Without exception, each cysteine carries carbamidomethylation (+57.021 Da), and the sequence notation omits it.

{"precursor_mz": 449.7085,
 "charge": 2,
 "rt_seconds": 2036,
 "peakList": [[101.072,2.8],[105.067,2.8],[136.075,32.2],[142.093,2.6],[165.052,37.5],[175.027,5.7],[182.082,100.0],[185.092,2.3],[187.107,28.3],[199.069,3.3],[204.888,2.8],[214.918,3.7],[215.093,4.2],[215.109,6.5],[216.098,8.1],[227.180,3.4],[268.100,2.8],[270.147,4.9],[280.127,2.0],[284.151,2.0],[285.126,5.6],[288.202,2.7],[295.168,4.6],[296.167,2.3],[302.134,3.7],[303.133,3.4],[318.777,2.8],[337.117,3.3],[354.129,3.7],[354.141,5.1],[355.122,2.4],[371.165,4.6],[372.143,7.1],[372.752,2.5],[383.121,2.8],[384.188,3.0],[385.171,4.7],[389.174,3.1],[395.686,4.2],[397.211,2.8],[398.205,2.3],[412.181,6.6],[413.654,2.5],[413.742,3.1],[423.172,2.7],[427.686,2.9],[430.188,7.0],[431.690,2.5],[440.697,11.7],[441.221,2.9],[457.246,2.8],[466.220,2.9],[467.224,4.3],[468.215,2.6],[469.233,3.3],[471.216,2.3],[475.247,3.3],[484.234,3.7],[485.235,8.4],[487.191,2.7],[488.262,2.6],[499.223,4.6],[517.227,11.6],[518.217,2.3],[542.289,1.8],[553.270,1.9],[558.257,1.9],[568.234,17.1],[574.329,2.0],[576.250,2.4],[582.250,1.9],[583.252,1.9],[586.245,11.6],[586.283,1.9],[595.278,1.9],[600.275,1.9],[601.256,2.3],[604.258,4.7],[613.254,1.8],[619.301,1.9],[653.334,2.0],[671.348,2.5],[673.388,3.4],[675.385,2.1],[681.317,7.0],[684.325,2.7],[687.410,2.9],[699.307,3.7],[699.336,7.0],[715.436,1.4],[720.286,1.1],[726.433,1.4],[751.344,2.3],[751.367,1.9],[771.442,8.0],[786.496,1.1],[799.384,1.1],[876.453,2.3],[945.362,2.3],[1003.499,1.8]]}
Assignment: DVSQSSIY (98%)
Formula: C38H59N9O16
Monoisotopic mass: 897.4080 Da
Intensity explained: 46%
Bond coverage: 6 of 7
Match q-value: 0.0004
Precursor neutral mass: 897.402 Da
Specificity: one end was not made by the enzyme
Order taken from the database: D1-V2
What each peak is:
| m/z | ion |
|---|---|
| 182.082 | y1 |
| 295.168 | y2 |
| 469.233 | y4 |
| 684.325 | y6 |
| 302.134 | b3 |
| 430.188 | b4 |
| 517.227 | b5 |
| 604.258 | b6 |
| 412.181 | b4-H2O |
| 499.223 | b5-H2O |
| 586.245 | b6-H2O |
| 699.336 | b7-H2O |
| 187.107 | a2 |
| 440.697 | parent-H2O++ |
| 216.098 | internal SQ |
| 303.133 | internal SQS |
| 101.072 | Q immonium |
| 136.075 | Y immonium |

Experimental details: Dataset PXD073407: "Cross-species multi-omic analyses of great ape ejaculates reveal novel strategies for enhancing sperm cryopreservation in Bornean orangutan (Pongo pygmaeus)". The study covers Pan troglodytes and Pongo pygmaeus. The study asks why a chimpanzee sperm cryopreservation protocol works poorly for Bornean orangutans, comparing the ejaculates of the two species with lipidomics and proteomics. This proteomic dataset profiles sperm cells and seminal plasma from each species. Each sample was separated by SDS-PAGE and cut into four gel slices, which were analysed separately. Sample details: material: seminal plasma. Proteins were digested with trypsin. Acquisition instrument: Orbitrap Fusion.